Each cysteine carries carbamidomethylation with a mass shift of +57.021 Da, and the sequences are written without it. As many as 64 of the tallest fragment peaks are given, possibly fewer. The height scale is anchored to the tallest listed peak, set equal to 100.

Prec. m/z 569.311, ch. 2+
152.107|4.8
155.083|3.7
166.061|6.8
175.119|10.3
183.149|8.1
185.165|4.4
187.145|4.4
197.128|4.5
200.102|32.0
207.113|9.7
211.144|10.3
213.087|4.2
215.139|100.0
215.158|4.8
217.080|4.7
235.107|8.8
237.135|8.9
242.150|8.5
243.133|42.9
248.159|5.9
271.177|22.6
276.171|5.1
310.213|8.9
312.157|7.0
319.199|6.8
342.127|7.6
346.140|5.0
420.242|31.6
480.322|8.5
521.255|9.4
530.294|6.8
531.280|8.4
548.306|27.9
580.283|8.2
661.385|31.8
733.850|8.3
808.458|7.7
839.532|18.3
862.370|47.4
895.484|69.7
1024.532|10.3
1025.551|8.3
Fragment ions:
ion	m/z
internal SF-28	207.113
a2	215.139
internal ES	217.080
internal SF	235.107
internal IQ	242.150
b2	243.133
y2	248.159
b3-18	312.157
y3	319.199
y4	420.242
y5-18	530.294
y5-17	531.280
y5	548.306
y6	661.385
y7	808.458
y8	895.484
y9	1024.532
Peptide: LESFIQTATK
How sure: high
PTMs: none | Formula: C51H84N12O17 | Theoretical neutral mass: 1136.6077 Da | Share of listed intensity explained: 59% | Bonds covered: 8 of 9 | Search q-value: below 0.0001 | Protein: Sulfatase N-terminal domain-containing protein (PA1689, Q9I338) | Protein positions: 674-683 | Species: Pseudomonas aeruginosa | Observed mass: 1136.607 Da | Residues the ladder does not order: T9-K10

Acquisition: In terms of species, the sample is from Pseudomonas aeruginosa PAO1. Protease: trypsin. Analysis was carried out on Q Exactive.